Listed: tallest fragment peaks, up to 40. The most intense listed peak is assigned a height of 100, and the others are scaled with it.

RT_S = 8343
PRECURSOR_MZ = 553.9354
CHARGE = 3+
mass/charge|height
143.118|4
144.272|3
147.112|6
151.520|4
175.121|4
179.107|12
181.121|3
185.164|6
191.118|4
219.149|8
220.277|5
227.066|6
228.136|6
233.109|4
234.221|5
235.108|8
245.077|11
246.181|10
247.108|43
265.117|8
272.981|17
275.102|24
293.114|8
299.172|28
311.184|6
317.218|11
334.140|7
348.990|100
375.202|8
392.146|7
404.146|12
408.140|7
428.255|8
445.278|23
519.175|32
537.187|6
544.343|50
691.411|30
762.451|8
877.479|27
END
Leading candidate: EYEDFVDAFVQAVK (prob. 99%)
PTMs: none
Molecular formula: C77H110N16O25
Theoretical neutral mass: 1658.7828 Da
Intensity explained: 59%
Cleavages seen: 10 of 13
Protein's organism: Bdellovibrio bacteriovorus
Residues the ladder does not order: E1-Y2, E3-D4, F5-V6
Peak labels: y1 at 147.112, internal-ED-18 at 227.066, internal-VQ at 228.136, internal-ED at 245.077, y2 at 246.181, a2 at 265.117, b2-18 at 275.102, b2 at 293.114, internal-VQA at 299.172, y3 at 317.218, internal-DAF at 334.140, internal-FVQ at 375.202, internal-EDF at 392.146, b3-18 at 404.146, internal-YED at 408.140, y4-17 at 428.255, y4 at 445.278, b4-18 at 519.175, b4 at 537.187, y5 at 544.343, y6 at 691.411, y7 at 762.451, y8 at 877.479

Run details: Experimental condition: organism: Bdellovibrio bacteriovorus; material: cells; extract: whole cell extract; method: Q Exactive, HCD, 120 min gradient. Protein cleavage by trypsin. Fragmented using HCD.